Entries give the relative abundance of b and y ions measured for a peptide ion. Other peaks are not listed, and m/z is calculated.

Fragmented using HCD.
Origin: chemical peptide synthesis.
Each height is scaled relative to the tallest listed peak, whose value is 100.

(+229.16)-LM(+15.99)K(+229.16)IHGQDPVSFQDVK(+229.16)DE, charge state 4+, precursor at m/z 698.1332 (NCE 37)
148.06;2 [y1]
263.09;4 [y2]
343.25;3 [b1]
366.57;4 [b5^3]
385.58;2 [b6^3]
424.28;2 [b3^2]
428.26;5 [b7^3]
466.60;100 [b8^3]
480.82;9 [b4^2]
481.75;1 [y6^2]
498.95;18 [b9^3]
531.98;6 [b10^3]
549.35;17 [b5^2]
560.99;5 [b11^3]
577.86;6 [b6^2]
620.35;48 [y3]
641.89;11 [b7^2]
691.04;1 [b14^3]
699.40;94 [b8^2]
719.41;27 [y4]
747.93;9 [b9^2]
797.46;16 [b10^2]
816.43;4 [y17^3]
834.44;41 [y5]
840.98;6 [b11^2]
914.51;1 [b12^2]
960.63;2 [b4]
962.50;14 [y6]
1036.06;2 [b14^2]
1109.57;5 [y7]
1196.60;10 [y8]

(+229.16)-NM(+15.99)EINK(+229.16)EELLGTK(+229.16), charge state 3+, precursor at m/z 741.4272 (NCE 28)
344.21;20 [b1]
376.28;40 [y1]
477.32;20 [y2]
534.34;100 [y3]
647.43;60 [y4]
667.36;60 [b7^2]
731.88;100 [b8^2]
745.45;20 [y9^2]
760.51;60 [y5]
788.43;80 [b9^2]
802.00;40 [y10^2]
844.97;60 [b10^2]
889.56;20 [y6]

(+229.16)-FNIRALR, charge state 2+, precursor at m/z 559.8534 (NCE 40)
175.12;100 [y1]
288.20;9 [y2]
359.24;21 [y3]
371.74;2 [y6^2]
377.24;23 [b1]
380.74;31 [b4^2]
416.26;7 [b5^2]
491.28;61 [b2]
515.34;4 [y4]
604.37;33 [b3]
628.43;3 [y5]
742.47;11 [y6]
760.47;25 [b4]
831.50;8 [b5]

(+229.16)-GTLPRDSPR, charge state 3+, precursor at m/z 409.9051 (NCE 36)
175.12;38 [y1]
272.17;15 [y2]
287.19;12 [b1]
359.20;59 [y3]
364.20;9 [y6^2]
377.74;7 [b5^2]
388.24;100 [b2]
420.74;5 [y7^2]
435.26;27 [b6^2]
471.26;5 [y8^2]
474.23;26 [y4]
478.77;27 [b7^2]
501.32;49 [b3]
727.38;6 [y6]

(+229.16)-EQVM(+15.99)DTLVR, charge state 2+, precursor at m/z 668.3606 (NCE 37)
175.12;64 [y1]
274.19;5 [y2]
359.21;31 [b1]
387.27;10 [y3]
487.27;31 [b2]
488.32;100 [y4]
586.34;30 [b3]
603.35;8 [y5]
733.38;4 [b4]
750.38;1 [y6]
848.40;11 [b5]
949.45;8 [b6]
977.51;2 [y8]
1062.53;5 [b7]
1161.60;2 [b8]

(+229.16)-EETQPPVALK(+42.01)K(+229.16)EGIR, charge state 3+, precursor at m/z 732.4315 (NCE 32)
175.12;25 [y1]
345.22;28 [y3]
359.21;15 [b1]
416.27;5 [y5^2]
474.27;7 [y4]
488.26;23 [b2]
501.32;3 [y6^2]
557.86;6 [y7^2]
589.30;22 [b3]
593.38;8 [y8^2]
691.44;10 [y10^2]
717.36;98 [b4]
739.97;100 [y11^2]
804.00;5 [y12^2]
814.41;2 [b5]
831.52;7 [y5]
854.52;6 [y13^2]
861.51;8 [b11^2]
919.04;9 [y14^2]
926.04;13 [b12^2]
954.55;8 [b13^2]
1001.63;7 [y6]
1010.54;9 [b7]
1011.09;17 [b14^2]
1081.57;3 [b8]
1114.71;5 [y7]
1185.75;10 [y8]
1284.82;3 [y9]
1381.87;9 [y10]
1478.93;11 [y11]

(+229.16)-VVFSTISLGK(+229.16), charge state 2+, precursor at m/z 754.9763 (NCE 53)
329.24;100 [b1]
376.28;8 [y1]
428.31;34 [b2]
433.30;13 [y2]
546.38;4 [y3]
575.38;11 [b3]
633.41;5 [y4]
662.41;8 [b4]
763.46;3 [b5]

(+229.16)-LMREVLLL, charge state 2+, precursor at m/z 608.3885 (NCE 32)
132.10;6 [y1]
245.19;20 [y2]
343.25;6 [b1]
380.22;12 [b4^2]
429.76;15 [b5^2]
474.29;3 [b2]
486.30;54 [b6^2]
542.84;100 [b7^2]
858.51;5 [b5]
873.52;6 [y7]
971.59;12 [b6]
1084.68;3 [b7]

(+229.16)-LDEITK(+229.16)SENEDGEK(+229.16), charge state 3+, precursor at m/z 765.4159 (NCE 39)
343.25;30 [b1]
376.28;52 [y1]
458.28;76 [b2]
505.32;7 [y2]
562.34;100 [y3]
579.86;11 [b6^2]
587.32;42 [b3]
623.38;6 [b7^2]
677.37;17 [y4]
687.90;9 [b8^2]
700.41;16 [b4]
744.92;6 [b9^2]
747.40;5 [y9^2]
797.92;6 [y10^2]
801.46;8 [b5]
806.41;7 [y5]
809.44;5 [b10^2]
854.46;4 [y11^2]
866.95;13 [b11^2]
895.46;2 [b12^2]
918.98;7 [y12^2]
920.45;10 [y6]
959.99;4 [b13^2]
976.50;2 [y13^2]
1049.49;3 [y7]
1136.53;9 [y8]

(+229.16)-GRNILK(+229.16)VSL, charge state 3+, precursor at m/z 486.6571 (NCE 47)
132.10;47 [y1]
219.13;56 [y2]
222.15;100 [b2^2]
279.17;92 [b3^2]
287.19;33 [b1]
335.71;36 [b4^2]
392.26;50 [b5^2]
443.29;31 [b2]
557.34;28 [b3]
570.88;8 [b6^2]
670.42;22 [b4]
675.46;56 [y4]
783.50;97 [b5]
788.54;17 [y5]

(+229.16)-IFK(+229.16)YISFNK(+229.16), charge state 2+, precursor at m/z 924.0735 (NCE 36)
343.25;70 [b1]
376.28;63 [y1]
490.32;63 [b2]
505.83;7 [b4^2]
562.37;13 [b5^2]
605.88;7 [b6^2]
637.39;27 [y3]
679.42;20 [y7^2]
724.42;100 [y4]
736.44;10 [b8^2]
752.95;57 [y8^2]
837.50;53 [y5]
847.58;73 [b3]
1000.57;67 [y6]
1010.64;80 [b4]
1123.73;60 [b5]
1210.76;33 [b6]
1357.83;47 [y7]
1471.87;20 [b8]
1504.89;43 [y8]

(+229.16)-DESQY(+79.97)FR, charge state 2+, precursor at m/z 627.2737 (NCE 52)
175.12;100 [y1]
322.19;15 [y2]
345.20;78 [b1]
474.24;65 [b2]
561.27;49 [b3]
565.22;7 [y3]
689.33;26 [b4]
780.31;6 [y5]
909.35;2 [y6]

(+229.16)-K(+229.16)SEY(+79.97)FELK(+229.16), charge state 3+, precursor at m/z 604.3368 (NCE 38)
294.22;56 [b1^2]
337.73;31 [b2^2]
376.28;97 [y1]
402.26;100 [b3^2]
489.36;73 [y2]
523.77;48 [b4^2]
587.43;17 [b1]
597.30;29 [b5^2]
618.40;41 [y3]
661.83;68 [b6^2]
674.46;2 [b2]
718.37;25 [b7^2]
765.47;29 [y4]
803.50;6 [b3]
1008.50;12 [y5]
1046.53;3 [b4]
1137.54;4 [y6]
1193.60;2 [b5]
1224.58;14 [y7]
1322.64;7 [b6]
1435.73;3 [b7]

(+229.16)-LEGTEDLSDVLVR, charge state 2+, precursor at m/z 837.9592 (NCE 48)
175.12;100 [y1]
274.19;16 [y2]
343.25;44 [b1]
387.27;12 [y3]
472.30;35 [b2]
486.34;84 [y4]
529.32;17 [b3]
601.37;5 [y5]
630.37;18 [b4]
688.40;4 [y6]
759.41;19 [b5]
801.48;24 [y7]
874.44;71 [b6]
916.51;3 [y8]
987.52;5 [b7]
1074.55;2 [b8]
1189.58;22 [b9]
1203.62;2 [y11]